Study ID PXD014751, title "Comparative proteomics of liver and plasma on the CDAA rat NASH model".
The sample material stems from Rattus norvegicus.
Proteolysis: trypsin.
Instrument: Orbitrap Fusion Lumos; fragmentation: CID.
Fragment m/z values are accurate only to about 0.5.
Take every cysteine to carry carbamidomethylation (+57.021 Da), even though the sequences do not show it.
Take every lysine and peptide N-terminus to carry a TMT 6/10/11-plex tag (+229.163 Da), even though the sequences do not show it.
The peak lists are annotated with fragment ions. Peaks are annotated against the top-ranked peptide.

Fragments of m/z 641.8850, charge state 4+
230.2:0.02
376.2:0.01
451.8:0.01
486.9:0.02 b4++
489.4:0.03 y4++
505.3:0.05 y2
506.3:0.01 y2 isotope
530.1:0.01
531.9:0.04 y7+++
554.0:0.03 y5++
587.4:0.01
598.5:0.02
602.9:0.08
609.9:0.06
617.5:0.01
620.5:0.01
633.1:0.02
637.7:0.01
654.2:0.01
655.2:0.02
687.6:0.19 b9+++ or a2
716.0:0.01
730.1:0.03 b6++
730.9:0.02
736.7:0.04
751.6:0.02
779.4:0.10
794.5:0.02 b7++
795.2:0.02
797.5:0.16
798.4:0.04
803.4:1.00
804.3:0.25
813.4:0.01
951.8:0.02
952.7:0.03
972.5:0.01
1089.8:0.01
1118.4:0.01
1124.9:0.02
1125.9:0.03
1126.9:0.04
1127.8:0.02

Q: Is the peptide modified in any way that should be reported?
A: Nope.

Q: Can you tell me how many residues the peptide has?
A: Peptide length = 11 residues.

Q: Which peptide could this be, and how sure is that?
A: KQQEKEEKDEK
Confidence: very high

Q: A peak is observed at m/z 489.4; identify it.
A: m/z 489.4 is y4++: the last 4 residues (KDEK), charge 2+.